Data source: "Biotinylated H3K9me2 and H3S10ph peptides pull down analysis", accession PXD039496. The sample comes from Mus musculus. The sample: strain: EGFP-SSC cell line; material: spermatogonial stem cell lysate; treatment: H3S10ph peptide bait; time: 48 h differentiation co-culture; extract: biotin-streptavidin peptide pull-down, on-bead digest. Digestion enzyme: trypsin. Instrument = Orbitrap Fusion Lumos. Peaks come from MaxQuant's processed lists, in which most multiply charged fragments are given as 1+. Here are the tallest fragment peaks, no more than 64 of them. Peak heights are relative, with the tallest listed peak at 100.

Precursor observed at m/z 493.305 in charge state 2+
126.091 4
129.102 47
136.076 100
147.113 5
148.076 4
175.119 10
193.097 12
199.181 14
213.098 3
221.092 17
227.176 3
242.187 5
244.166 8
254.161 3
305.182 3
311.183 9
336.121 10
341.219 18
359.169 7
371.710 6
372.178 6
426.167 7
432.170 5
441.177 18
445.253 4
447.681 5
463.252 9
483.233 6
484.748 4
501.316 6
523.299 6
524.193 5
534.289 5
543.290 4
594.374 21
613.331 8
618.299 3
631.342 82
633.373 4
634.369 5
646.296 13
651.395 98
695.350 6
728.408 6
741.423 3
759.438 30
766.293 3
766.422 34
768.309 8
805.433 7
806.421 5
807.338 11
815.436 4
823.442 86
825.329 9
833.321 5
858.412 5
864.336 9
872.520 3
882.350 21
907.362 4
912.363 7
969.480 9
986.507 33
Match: LLKPASAGTK
Probability: 99%
Other possibilities: none
Modified residues: none
Formula: C44H80N12O13
Backbone bonds with an ion: 7 of 9
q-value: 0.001
Taxon: Mus musculus
Observed mass: 984.595 Da
Fragment ions: 129.102 -> y1-H2O, 147.113 -> y1, 199.181 -> a2, 227.176 -> b2, 305.182 -> y3, 341.219 -> b7++, 371.710 -> y8-NH3++, 463.252 -> y5, 534.289 -> y6, 613.331 -> y7-H2O, 631.342 -> y7, 741.423 -> y8-H2O, 759.438 -> y8, 872.520 -> y9